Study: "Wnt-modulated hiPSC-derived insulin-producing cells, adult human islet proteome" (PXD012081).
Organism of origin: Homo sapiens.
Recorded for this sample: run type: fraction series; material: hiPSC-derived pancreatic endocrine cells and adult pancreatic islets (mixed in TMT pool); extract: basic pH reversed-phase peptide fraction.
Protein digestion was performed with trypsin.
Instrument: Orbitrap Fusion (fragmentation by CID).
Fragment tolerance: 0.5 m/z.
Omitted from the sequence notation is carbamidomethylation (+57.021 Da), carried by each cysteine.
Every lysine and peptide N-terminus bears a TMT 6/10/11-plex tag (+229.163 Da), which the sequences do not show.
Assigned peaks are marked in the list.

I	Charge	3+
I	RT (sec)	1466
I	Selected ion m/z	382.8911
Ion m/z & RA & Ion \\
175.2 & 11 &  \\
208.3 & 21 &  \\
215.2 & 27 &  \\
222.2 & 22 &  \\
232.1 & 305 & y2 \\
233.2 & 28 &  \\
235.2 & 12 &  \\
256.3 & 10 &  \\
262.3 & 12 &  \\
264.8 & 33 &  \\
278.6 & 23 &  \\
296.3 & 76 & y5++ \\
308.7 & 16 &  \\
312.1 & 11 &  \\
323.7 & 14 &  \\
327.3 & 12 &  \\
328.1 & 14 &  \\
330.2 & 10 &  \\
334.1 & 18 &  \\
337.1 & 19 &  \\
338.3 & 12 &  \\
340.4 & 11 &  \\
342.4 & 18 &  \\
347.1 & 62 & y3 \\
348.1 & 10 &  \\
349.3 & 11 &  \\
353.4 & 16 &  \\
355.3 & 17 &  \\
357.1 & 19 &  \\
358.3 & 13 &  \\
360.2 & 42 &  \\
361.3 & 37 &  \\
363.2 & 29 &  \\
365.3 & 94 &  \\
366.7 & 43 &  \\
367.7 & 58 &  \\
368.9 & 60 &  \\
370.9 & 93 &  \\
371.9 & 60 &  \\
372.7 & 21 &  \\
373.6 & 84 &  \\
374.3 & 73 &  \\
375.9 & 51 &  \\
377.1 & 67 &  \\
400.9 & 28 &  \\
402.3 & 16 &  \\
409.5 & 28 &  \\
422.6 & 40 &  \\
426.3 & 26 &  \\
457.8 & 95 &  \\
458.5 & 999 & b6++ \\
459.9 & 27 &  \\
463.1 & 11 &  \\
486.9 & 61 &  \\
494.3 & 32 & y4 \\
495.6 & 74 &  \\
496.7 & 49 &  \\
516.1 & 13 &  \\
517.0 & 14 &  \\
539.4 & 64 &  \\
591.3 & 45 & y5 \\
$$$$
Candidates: {"RGLPFDGR": 0.99}
Theoretical neutral mass: 1145.6508 Da
Precursor error: +0.6 ppm
Backbone bonds with an ion: 4 of 7
Protein match: Thimet oligopeptidase (THOP1, P52888)
Organism: Homo sapiens